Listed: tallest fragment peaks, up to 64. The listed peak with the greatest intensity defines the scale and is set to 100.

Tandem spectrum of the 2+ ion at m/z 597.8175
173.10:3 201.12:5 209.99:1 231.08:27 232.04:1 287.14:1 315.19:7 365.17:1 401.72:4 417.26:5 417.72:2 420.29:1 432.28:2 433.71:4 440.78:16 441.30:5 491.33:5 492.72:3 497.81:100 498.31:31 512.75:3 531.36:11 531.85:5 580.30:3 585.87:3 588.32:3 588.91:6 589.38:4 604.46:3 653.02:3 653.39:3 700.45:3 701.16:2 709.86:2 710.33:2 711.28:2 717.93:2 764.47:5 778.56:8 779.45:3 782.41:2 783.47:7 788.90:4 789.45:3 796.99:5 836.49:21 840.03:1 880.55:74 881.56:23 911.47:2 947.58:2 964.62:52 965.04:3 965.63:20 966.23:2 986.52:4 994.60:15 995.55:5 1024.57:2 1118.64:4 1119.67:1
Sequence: SLNPPRIWPD (confident, 99%)
Modified residues: none
Chemical formula: C55H83N15O15
Neutral mass: 1193.620 Da
Fragment assignments: 231.08 y2 | 417.26 y3 | 783.47 y6 | 880.55 y7 | 440.78 y7²⁺ | 994.60 y8 | 497.81 y8²⁺ | 201.12 b2 | 315.19 b3 | 778.56 b7 | 964.62 b8 | 531.36 b9²⁺ | 491.33 b5-H2O | 947.58 b8-NH3 | 588.91 parent-H2O²⁺ | 779.45 b7+i | 881.56 y7+i | 995.55 y8+i

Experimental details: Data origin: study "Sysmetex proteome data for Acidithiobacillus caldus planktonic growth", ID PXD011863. The sample was prepared from Acidithiobacillus caldus. Sample details: material: planktonic cells. The protease here was trypsin. The mass spectrometer used for acquisition was LTQ Orbitrap Elite. Low-resolution MS/MS; allow 0.5 m/z on fragment masses.